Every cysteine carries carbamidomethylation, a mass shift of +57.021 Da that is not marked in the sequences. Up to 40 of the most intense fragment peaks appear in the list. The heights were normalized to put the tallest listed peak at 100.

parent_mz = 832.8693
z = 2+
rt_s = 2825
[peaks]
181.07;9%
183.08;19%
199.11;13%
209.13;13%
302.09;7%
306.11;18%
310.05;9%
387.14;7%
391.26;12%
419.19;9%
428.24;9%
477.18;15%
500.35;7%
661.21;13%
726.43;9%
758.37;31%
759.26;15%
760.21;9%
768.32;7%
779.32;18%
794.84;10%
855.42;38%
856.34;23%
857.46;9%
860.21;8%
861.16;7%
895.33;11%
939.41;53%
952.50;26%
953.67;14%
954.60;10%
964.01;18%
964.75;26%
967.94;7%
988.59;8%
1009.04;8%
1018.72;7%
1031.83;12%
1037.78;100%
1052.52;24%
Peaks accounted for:
y7: 779.32
y8 +C: 939.41
y9 +I: 1052.52
b2 +VV: 199.11
b5 +EGD: 500.35
b7 +LI: 726.43
b2-H2O: 181.07
b3-H2O: 310.05
Putative peptide: VVEGDLICSDEDADK
Assignment confidence: 90%
Modifications: only the fixed ones
Calculated monoisotopic mass: 1663.7247 Da
Source protein: Pseudouridylate synthase PUS7L (Pus7l, Q8CE46)
Neutral mass: 1663.724 Da
Residues whose order the peaks leave open: E3-D5, S9-K15

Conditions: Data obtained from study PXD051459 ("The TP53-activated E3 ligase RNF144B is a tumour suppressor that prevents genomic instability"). Derived from Mus musculus. Sample details: material: oncogene-expressing (E1A, HRas G12V) mouse embryonic fibroblasts; genotype: control shRNA (Renilla); medium: DMEM with 10% FBS. Proteins were digested with trypsin. Note that the data were acquired on Orbitrap Eclipse with HCD fragmentation. MS2 resolution: low (0.5 m/z tolerance).